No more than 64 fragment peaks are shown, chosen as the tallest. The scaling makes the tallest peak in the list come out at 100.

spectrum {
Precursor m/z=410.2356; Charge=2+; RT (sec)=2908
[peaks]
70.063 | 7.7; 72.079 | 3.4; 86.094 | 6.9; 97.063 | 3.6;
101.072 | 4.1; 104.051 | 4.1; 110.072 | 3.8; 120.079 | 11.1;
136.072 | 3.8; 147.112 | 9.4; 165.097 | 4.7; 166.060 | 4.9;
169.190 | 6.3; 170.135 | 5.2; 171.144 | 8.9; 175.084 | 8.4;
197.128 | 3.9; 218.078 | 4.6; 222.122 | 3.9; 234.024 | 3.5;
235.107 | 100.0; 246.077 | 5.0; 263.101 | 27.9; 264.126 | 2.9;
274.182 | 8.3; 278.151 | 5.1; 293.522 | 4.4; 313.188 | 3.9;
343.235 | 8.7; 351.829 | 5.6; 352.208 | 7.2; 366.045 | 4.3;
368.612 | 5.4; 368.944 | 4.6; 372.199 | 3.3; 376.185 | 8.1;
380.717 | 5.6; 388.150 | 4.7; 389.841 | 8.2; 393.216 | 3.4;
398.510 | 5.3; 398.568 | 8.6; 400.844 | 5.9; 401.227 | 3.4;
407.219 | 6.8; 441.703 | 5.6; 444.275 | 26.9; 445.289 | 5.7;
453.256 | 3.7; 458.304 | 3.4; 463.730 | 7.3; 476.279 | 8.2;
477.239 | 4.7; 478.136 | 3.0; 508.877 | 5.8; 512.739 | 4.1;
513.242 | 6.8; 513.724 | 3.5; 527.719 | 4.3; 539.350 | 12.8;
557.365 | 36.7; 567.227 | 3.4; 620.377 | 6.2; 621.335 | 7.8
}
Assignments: imm P 70.063; imm V 72.079; imm L/I 86.094; imm F 120.079; y1 147.112; internal-PV 197.128; a2 235.107; b2 263.101; y3 343.235; b3 376.185; p-H2O^2+ 401.227; y4 444.275; b4 477.239; y5-H2O 539.350; y5 557.365
Interpretation: DFLTPVK
Assignment confidence: likely, 80%
Competing matches: none found

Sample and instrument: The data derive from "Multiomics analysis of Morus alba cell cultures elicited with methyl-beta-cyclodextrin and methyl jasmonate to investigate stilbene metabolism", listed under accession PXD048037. Sample organism: Morus alba. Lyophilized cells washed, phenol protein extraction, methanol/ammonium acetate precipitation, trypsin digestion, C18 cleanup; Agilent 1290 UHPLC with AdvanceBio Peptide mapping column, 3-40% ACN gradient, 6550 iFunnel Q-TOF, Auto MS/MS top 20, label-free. Experimental condition: material: suspension culture cells; extract: total protein, phenol extraction, tryptic digest. Proteins were proteolysed with trypsin. Measured on 6550 iFunnel Q-TOF LC/MS (CID).